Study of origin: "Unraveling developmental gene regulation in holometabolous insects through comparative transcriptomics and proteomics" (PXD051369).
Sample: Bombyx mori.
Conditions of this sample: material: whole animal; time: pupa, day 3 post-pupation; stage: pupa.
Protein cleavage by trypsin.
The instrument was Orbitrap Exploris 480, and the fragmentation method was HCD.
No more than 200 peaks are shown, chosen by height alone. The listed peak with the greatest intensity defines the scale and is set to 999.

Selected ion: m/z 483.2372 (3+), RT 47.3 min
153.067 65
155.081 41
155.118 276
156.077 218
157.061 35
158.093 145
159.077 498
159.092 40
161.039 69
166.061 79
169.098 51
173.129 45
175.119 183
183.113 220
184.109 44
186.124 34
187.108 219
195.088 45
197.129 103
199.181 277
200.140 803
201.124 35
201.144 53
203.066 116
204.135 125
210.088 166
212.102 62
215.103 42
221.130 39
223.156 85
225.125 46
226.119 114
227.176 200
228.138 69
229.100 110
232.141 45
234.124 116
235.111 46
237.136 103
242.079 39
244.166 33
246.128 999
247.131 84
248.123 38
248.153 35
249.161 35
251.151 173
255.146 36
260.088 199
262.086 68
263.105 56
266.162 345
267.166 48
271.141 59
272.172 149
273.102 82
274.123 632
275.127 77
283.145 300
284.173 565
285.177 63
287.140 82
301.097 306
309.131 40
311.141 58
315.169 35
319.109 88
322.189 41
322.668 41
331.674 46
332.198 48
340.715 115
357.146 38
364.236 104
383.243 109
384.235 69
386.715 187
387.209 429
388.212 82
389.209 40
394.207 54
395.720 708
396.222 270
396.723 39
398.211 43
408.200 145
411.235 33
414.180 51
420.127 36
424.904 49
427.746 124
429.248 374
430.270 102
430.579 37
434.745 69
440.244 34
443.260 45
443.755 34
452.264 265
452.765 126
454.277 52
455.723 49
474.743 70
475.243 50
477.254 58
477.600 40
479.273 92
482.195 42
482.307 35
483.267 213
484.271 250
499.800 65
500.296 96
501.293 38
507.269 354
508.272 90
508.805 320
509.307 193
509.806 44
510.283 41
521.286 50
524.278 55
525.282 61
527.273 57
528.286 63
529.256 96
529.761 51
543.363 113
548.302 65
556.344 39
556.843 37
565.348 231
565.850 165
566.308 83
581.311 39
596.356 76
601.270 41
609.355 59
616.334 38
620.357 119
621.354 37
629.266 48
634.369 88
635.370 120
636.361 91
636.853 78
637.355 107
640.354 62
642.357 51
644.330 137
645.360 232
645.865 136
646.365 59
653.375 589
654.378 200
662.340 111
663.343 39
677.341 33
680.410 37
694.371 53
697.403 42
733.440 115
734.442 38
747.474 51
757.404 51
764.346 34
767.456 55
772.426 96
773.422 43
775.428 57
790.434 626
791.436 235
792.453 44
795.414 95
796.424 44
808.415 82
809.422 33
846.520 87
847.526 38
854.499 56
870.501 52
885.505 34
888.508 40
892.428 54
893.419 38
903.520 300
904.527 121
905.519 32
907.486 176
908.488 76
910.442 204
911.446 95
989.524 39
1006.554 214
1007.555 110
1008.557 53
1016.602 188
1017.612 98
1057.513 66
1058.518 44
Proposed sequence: NIYFDTQHPQGK - 0.90
PTMs: none
Calculated mass: 1446.6892 Da
Backbone bonds with an ion: 9 of 11
From protein: BM KETTIN (Bm kettin, Q9XY08)
Protein positions: 285-296
Observed mass: 1446.690 Da
Residues whose order the peaks leave open: N1-I2, G11-K12
Matched peaks:
mz,ion
204.135,y2
332.198,y3
429.248,y4
566.308,y5
694.371,y6
795.414,y7
398.211,y7++
910.442,y8
455.723,y8++
1057.513,y9
529.256,y9++
228.138,b2
186.124,y2-H2O
187.108,y2-NH3
315.169,y3-NH3
411.235,y4-H2O
677.341,y6-NH3
389.209,y7-H2O++
892.428,y8-H2O
893.419,y8-NH3
200.140,a2
201.144,a2 isotope
529.761,y9++ isotope
796.424,y7 isotope
911.446,y8 isotope
1058.518,y9 isotope
Probably co-isolated: GTC(cam)ILLHGNVVHK [z=3] - b2 159.077, y2 284.173, b3 319.109, y3 383.243, y4 482.307, y5 596.356, y6 653.375, y7 790.434, y8 903.520, y9 1016.602